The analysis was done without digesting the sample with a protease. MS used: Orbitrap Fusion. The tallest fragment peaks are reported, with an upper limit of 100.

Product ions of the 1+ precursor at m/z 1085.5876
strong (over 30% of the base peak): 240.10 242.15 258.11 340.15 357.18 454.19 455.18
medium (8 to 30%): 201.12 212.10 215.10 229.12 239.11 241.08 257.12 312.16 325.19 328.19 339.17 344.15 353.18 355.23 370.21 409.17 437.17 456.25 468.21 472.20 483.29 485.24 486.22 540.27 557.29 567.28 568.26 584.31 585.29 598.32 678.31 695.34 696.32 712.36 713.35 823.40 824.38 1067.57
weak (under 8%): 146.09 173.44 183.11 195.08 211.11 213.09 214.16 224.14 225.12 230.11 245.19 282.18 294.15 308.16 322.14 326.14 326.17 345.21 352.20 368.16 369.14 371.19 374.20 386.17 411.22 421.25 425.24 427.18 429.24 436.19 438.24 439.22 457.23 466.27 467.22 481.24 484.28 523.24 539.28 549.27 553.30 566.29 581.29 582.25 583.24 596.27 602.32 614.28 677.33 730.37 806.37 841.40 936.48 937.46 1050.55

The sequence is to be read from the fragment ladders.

The neutral mass is 1084.580 Da for the 1+ precursor at m/z 1085.5876.

Start at 1.007 (a proton) and follow the b series from the N-terminus:
b2 258.11: +257.10 = a gap that may be A + W, or E + Q (this step gives no order)
b3 357.18: +99.07 = V
b4 472.20: +115.02 = D
b5 585.29: +113.09 = L/I
b6 713.35: +128.06 = Q
b7 841.40: +128.05 = Q
Step from the last b ion to MH+ less water: 226.18 = maybe L/I + L/I

Together the steps give [257.10]VDLQQ[226.18], with each open stretch written as its mass. Each L may be isoleucine.

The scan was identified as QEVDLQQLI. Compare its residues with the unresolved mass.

QE weighs 257.101, for the gap of 257.10.
LI weighs 226.168, for the gap of 226.18.
Calculated mass 1084.576 Da; observed 1084.580 Da.

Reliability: 0.99
Assignments:
455.18 b4-NH3
454.19 b4-H2O
357.18 b3
258.11 b2
242.15 LQ internal
472.20 b4
257.12 QQ internal
695.34 b6-H2O
567.28 b5-H2O
215.10 VD internal
585.29 b5
568.26 b5-NH3
823.40 b7-H2O
370.21 LQQ internal
229.12 EV internal
201.12 EV-CO internal
483.29 y4-H2O
824.38 b7-NH3
485.24 DLQQ internal
713.35 b6
557.29 a5
696.32 b6-NH3
344.15 EVD internal
456.25 VDLQ internal
328.19 VDL internal
1067.57 precursor-H2O
355.23 y3-H2O
230.11 a2
936.48 b8-H2O
326.14 EVD-H2O internal
841.40 b7
245.19 y2
214.16 LQ-CO internal
937.46 b8-NH3
457.23 EVDL internal
484.28 y4-NH3
211.11 EV-H2O internal